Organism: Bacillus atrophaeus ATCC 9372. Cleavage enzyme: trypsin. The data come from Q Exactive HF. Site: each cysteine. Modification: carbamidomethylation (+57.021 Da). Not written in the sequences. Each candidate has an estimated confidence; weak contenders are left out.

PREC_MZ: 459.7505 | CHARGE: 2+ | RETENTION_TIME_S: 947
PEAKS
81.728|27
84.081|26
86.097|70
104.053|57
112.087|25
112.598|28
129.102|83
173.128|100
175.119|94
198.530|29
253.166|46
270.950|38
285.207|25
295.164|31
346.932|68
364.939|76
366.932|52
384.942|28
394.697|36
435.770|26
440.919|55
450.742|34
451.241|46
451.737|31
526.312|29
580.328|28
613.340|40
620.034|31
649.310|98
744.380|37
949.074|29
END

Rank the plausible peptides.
{"LRANASMR": "99%"}

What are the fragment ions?
649.310 (y6); 175.119 (y1); 86.097 (imm(L/I)); 104.053 (imm(M)); 451.241 (p-17^2); 253.166 (b2-17); 613.340 (b6); 744.380 (b7); 394.697 (y7-17^2); 450.742 (p-18^2); 526.312 (b5); 112.087 (imm(R-17))

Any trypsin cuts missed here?
Uncut after R2; total 1.

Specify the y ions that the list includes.
y1 and y6.